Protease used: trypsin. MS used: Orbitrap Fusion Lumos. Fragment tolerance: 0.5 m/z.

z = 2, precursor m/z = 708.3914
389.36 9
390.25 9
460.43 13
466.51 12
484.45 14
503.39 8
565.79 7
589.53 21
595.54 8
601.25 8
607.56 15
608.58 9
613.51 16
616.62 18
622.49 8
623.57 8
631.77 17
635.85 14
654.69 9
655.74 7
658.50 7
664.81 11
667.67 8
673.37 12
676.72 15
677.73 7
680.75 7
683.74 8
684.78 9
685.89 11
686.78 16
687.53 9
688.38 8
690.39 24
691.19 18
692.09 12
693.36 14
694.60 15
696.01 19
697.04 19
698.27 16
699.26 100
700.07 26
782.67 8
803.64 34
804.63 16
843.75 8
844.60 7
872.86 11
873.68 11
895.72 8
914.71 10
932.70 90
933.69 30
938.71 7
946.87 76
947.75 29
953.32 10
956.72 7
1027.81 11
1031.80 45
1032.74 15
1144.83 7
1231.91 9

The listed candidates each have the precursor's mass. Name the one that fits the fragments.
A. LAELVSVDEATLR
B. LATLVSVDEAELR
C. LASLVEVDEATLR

C, sequence LASLVEVDEATLR. For the b and y ions, the match counts are 9 for A, 4 for B and 14 for C.

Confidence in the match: 99%
Annotation: 699.26 prec-H2O++, 932.70 y8+, 1031.80 y9+, 803.64 y7+, 933.69 y8+ M+1, 589.53 y5+, 616.62 y11++, 804.63 y7+ M+1, 613.51 b6+, 694.60 b7-H2O+, 1032.74 y9+ M+1, 484.45 b5+, 460.43 y4+, 466.51 b5-H2O+, 1027.81 b10+, 687.53 y6-NH3+, 389.36 y3+, 1231.91 y11+, 595.54 b6-H2O+, 1144.83 y10+, 956.72 b9+, 938.71 b9-H2O+